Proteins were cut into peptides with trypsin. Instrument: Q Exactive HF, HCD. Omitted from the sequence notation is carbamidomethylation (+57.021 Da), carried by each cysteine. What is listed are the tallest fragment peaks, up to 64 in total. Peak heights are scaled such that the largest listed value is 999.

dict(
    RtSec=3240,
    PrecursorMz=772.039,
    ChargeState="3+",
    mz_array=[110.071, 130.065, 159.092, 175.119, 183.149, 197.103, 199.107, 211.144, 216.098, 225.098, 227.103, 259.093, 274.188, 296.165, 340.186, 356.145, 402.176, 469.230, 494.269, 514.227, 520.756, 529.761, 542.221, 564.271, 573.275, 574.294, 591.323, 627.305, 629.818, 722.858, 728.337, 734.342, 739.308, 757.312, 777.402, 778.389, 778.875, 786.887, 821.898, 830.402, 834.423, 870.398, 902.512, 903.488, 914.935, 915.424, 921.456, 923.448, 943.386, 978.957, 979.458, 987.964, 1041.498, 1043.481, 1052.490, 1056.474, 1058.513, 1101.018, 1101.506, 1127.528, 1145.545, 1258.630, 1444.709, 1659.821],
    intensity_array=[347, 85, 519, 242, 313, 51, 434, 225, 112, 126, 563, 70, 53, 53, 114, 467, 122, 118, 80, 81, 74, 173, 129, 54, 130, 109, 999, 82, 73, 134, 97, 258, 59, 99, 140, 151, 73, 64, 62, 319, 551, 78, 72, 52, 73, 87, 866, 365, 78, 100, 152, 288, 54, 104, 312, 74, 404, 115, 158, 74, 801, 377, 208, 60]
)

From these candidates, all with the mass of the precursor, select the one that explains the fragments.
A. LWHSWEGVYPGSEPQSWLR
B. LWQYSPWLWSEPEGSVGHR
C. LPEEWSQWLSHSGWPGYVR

The answer is C. b and y ions matched: 2 for A, 2 for B and 27 for C.

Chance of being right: 0.99
Fragment annotation: y5 = 591.323, y8 = 921.456, y10 = 1145.545, int PE = 227.103, y7 = 834.423, Imm-W = 159.092, int PEE = 356.145, int PE-CO = 199.107, y9 = 1058.513, y11 = 1258.630, y15²⁺ = 923.448, Imm-H = 110.071, y14²⁺ = 830.402, a2 = 183.149, y17²⁺ = 1052.490, y16²⁺ = 987.964, y18³⁺ = 734.342, y1 = 175.119, b2 = 211.144, y12 = 1444.709, y9²⁺ = 529.761, y16-NH3²⁺ = 979.458, y6 = 777.402, y12²⁺ = 722.858, y10²⁺ = 573.275, int PEEW = 542.221, int SH = 225.098, int WSQ = 402.176, b4 = 469.230, y18²⁺ = 1101.018, b3 = 340.186, int SQ = 216.098, y5-NH3 = 574.294, y17-H2O²⁺ = 1043.481, y16-H2O²⁺ = 978.957, int PEEWSQ = 757.312, y4 = 494.269, b7 = 870.398, y10-H2O = 1127.528, y9-H2O²⁺ = 520.756, b8 = 1056.474, y15-NH3²⁺ = 914.935, y11²⁺ = 629.818, int EE = 259.093, y13²⁺ = 786.887, y14-NH3²⁺ = 821.898, y10-H2O²⁺ = 564.271, y5²⁺ = 296.165, y2 = 274.188, int SH-CO = 197.103